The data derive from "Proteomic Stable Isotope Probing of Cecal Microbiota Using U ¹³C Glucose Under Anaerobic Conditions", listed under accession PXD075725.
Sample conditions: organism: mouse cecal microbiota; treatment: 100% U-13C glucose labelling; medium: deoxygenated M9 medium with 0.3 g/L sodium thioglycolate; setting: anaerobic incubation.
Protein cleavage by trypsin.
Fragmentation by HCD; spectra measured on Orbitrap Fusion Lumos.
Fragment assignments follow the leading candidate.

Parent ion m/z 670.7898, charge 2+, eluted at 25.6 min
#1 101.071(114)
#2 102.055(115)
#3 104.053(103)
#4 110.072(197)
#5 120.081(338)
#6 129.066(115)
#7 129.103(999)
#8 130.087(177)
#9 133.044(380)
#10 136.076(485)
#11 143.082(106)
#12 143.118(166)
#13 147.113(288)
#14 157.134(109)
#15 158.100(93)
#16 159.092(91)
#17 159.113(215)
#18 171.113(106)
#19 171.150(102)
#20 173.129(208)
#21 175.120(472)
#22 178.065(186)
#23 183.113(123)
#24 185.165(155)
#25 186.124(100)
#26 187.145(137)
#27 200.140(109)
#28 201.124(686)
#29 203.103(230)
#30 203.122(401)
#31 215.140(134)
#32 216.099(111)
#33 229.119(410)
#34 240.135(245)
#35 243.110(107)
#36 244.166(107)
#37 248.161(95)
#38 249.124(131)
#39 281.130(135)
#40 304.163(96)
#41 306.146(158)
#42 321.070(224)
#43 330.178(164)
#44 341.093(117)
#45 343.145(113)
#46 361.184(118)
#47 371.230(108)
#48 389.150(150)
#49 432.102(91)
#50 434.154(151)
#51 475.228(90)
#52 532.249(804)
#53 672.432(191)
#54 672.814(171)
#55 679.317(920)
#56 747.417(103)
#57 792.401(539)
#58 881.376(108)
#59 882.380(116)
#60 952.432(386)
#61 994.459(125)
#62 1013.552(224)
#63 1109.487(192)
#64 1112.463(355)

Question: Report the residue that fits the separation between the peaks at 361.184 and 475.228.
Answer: The difference is 114.044, which corresponds to asparagine (N), residue mass 114.043.

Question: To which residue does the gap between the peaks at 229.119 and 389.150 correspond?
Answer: A residue mass of 160.031, that of cysteine (C) with carbamidomethylation, matches the observed gap of 160.031.

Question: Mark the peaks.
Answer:
mz,ion
175.120,y1
304.163,y2
361.184,y3
475.228,y4
532.249,y5
679.317,y6
792.401,y7
952.432,y8
1112.463,y9
229.119,b2
389.150,b3
201.124,a2
434.154,internal C[Carbamidomethyl]C[Carbamidomethyl]L
102.055,imm(E)
120.081,imm(F)
133.044,imm(C(cam))

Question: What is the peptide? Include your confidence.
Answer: VEC[Carbamidomethyl]C[Carbamidomethyl]LFGNGER (confidence 99%)

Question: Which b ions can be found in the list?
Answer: b2 and b3.

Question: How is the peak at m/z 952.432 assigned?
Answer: m/z 952.432 is assigned as y8, that is, the last 8 residues (CLFGNGER), charge 1+.

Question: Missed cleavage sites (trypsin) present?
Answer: No site was missed.

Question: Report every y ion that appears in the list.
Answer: y1, y2, y3, y4, y5, y6, y7, y8 and y9.